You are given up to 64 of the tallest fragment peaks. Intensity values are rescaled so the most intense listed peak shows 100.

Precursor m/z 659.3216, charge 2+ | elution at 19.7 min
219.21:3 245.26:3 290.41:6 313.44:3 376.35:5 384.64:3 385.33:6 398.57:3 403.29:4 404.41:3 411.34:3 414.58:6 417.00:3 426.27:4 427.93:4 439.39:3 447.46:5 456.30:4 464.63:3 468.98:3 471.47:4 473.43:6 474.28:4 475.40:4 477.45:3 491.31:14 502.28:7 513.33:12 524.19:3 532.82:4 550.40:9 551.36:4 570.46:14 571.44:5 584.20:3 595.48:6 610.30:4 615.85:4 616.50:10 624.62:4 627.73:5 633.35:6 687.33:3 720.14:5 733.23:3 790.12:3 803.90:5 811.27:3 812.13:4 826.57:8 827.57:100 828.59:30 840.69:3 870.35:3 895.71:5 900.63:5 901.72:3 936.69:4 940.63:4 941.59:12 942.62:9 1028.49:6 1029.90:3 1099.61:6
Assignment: FAASNPC(cam)GSIQR(+10), very high
Molecular formula: C48[13C]6H86N14[15N]4O18S | Monoisotopic mass: 1316.6171 Da | Bonds covered: 8 of 11 | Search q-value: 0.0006 | From protein: Midasin (Mdn1, A2ANY6) | Residues: 969-980
Marked peaks: y7 (827.57), y7 iso1 (828.59), y5 (570.46), b5 (491.31), y8 (941.59), y4 (513.33), y10 2+ (550.40), y8 iso1 (942.62), y9 (1028.49), y10 (1099.61), b5-H2O (473.43), b3 (290.41), y3 (426.27), b2 (219.21), y2 (313.44)

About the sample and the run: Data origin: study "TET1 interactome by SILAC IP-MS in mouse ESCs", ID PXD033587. The specimen is from Mus musculus. Proteins were digested with trypsin. Acquired on LTQ Orbitrap Velos with CID. Fragments were measured at unit resolution, so match them within 0.5 m/z.